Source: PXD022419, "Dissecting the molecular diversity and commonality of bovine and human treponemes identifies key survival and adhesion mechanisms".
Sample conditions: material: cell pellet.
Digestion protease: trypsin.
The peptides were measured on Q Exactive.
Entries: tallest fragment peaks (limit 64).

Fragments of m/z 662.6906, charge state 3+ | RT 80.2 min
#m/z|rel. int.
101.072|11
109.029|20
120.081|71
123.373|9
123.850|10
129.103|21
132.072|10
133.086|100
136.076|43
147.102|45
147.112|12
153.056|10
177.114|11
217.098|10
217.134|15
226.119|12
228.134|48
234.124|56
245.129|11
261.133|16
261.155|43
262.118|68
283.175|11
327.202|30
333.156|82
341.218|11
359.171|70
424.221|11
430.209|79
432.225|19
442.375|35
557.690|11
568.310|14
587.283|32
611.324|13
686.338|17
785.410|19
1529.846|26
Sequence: NFAVPFNAIVQVVYYNK
Chance of being right: 99%
Molecular formula: C96H140N22O24
Explained peaks:
y1	147.112
y2	261.155
y3	424.221
y4	587.283
y5	686.338
y6	785.410
b2	262.118
b3	333.156
b4	432.225
y1-H2O	129.103
a2	234.124
internal PF-CO	217.134
internal VQ	228.134
internal PF	245.129
internal VQV	327.202
internal IVQ	341.218
internal PFN	359.171
internal PFNA	430.209
imm Q	101.072
imm F	120.081
imm Y	136.076